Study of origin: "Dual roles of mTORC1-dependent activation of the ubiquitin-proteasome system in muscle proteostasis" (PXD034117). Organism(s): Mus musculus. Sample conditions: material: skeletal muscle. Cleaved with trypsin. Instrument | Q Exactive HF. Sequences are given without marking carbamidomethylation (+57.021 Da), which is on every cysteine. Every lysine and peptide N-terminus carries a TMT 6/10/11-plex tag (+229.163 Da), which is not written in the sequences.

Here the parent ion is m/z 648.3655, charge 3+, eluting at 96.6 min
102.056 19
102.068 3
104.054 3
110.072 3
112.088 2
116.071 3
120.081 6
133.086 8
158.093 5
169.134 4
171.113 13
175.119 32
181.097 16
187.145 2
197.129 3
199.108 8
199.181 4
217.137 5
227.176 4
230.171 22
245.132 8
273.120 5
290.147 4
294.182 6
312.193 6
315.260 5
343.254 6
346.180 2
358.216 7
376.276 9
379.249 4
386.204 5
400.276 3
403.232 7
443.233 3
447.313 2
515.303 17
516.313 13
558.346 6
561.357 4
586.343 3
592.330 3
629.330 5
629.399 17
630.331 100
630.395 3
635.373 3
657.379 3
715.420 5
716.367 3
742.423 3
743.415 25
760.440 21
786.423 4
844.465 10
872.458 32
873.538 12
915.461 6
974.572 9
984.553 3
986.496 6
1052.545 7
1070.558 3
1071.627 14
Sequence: LGDDLEPTLMLLLDR
Estimated probability: 0.99
Monoisotopic mass: 1942.0648 Da
Error: +5.1 ppm
Intensity explained: 82%
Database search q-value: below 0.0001
Protein's organism: Mus musculus
Residues the ladder does not order: none
Fragment matches:
630.331  b4
175.119  y1
872.458  b6
743.415  b5
230.171  whole tag
760.440  y6
102.056  imm. E
515.303  b3
629.399  y5
181.097  internal PT-H2O
1071.627  y9
516.313  y4
171.113  internal PT-CO
844.465  a6
974.572  y8
199.108  internal PT
245.132  internal LM
403.232  y3
1052.545  b8-H2O
358.216  internal LML
343.254  b1
312.193  internal PTL
294.182  internal PTL-H2O
217.137  internal LM-CO
715.420  a5
273.120  y2-NH3
158.093  y1-NH3
386.204  y3-NH3
315.260  a1
227.176  internal LL
290.147  y2
199.181  internal LL-CO
104.054  imm. M
443.233  internal PTLM
592.330  y10-NH3 2+
400.276  b2
1070.558  b8
657.379  y11 2+
742.423  y6-H2O
346.180  internal TLM
112.088  imm. R-NH3
Apparently also in the isolation window: LQDAEEAVEAVNAK (3+), giving y1 376.276, y2 447.313, y3 561.357, b3 586.343, b5 786.423, b6 915.461, b7 986.496